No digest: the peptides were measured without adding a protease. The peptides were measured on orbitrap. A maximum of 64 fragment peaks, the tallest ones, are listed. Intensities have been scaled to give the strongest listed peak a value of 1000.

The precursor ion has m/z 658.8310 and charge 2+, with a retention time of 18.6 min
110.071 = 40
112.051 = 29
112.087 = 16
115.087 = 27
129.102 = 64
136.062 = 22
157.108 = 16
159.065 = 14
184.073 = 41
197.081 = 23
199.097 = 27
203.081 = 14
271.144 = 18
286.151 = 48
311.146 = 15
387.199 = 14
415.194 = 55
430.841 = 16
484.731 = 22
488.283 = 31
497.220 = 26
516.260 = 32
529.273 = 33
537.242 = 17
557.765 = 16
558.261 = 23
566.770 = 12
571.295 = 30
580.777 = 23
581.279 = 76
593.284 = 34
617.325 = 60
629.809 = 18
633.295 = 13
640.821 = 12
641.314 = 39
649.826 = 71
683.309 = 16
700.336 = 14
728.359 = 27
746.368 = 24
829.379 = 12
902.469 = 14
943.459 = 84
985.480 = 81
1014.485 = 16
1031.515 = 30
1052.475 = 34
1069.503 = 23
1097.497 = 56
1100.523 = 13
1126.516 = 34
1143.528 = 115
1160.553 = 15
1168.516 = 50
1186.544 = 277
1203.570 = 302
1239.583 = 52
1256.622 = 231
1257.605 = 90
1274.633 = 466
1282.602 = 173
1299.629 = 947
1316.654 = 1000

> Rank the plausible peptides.
REEREEREAL
Conf.: 99%

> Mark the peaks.
112.087 is immonium R-NH3; 286.151 is b2; 387.199 is a3; 415.194 is b3; 484.731 is b7-NH3²⁺; 488.283 is y4; 516.260 is y8²⁺; 557.765 is b8²⁺; 571.295 is b4; 580.777 is y9²⁺; 593.284 is b9²⁺; 617.325 is y5; 649.826 is parent-H2O²⁺; 683.309 is b5-NH3; 700.336 is b5; 728.359 is y6-H2O; 746.368 is y6; 829.379 is b6; 902.469 is y7; 985.480 is b7; 1014.485 is y8-NH3; 1031.515 is y8; 1097.497 is b8-NH3; 1143.528 is y9-NH3; 1160.553 is y9; 1316.654 is parent